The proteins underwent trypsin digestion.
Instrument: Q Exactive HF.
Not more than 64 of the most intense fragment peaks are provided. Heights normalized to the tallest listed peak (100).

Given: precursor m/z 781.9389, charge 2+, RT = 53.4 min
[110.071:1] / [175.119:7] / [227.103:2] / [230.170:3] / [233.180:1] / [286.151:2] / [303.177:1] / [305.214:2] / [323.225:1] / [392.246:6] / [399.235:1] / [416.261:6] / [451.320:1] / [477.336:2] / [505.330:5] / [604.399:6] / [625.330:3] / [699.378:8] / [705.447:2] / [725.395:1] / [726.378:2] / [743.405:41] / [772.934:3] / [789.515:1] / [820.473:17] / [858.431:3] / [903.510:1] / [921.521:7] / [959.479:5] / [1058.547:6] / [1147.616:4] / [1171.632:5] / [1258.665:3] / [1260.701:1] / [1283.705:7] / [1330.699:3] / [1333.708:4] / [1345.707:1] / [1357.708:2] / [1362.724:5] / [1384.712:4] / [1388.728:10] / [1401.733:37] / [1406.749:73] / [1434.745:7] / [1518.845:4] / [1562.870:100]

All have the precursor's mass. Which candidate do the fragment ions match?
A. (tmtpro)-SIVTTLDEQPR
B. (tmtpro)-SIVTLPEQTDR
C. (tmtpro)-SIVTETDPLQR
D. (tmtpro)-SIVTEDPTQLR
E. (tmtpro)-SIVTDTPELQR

Choose E, (tmtpro)-SIVTDTPELQR.

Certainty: firm, 99%
Annotated peaks: p 1562.870, y6 743.405, b5 820.473, b6 921.521, y1 175.119, y9 1058.547, b1 392.246, b3 604.399, y3 416.261, y8 959.479, b2 505.330, y10 1171.632, b8 1147.616, y5-NH3 625.330, p-H2O^2+ 772.934, y7 858.431, b4 705.447, cleaved tag 305.214, y2-NH3 286.151, y6-NH3 726.378, a2 477.336, b6-H2O 903.510, b9 1260.701, y3-NH3 399.235, y6-H2O 725.395, y2 303.177